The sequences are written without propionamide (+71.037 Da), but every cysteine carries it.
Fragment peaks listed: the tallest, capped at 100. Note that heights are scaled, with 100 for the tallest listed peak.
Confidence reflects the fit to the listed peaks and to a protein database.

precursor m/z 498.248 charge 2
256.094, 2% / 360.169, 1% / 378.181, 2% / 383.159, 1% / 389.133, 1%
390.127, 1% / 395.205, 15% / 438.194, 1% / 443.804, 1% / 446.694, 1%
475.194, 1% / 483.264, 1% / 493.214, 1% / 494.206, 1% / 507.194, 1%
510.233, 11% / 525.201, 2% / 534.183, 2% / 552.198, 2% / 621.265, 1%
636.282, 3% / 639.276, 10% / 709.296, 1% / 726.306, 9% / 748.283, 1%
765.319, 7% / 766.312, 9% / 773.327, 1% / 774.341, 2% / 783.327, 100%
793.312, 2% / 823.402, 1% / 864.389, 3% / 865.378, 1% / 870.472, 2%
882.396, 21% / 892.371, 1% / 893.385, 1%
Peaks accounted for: 395.205 -> y3 +YGR; 510.233 -> y4 +D; 639.276 -> y5 +E; 726.306 -> y6 +S; 783.327 -> y7 +G; 882.396 -> y8 +V; 378.181 -> y3-NH3; 621.265 -> y5-H2O; 765.319 -> y7-H2O; 383.159 -> y7-H2O++; 864.389 -> y8-H2O; 865.378 -> y8-NH3; 389.133 -> int(GSED)
First choice: LVGSEDYGR
Estimated probability: 99%
Modifications: none
Molecular formula: C42H66N12O16
Explained intensity: 81%
Backbone bonds with an ion: 6 of 8
Protein match: Spectrin alpha chain, non-erythrocytic 1 (SPTAN1, Q13813)
Residues: 1786-1794
Protein's organism: Homo sapiens
Precursor neutral mass: 994.481 Da

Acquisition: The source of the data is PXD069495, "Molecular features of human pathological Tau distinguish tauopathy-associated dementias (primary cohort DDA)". The sample was taken from Homo sapiens. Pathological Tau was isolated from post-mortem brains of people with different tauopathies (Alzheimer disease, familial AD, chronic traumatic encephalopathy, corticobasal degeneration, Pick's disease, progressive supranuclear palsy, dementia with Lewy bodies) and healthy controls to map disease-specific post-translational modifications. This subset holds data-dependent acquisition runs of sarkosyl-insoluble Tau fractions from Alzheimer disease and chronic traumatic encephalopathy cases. Recorded for this sample: material: cerebral cortex; clinical group: Alzheimer disease; extract: sarkosyl-insoluble fraction. Protease used: trypsin. MS/MS acquired on timsTOF Pro.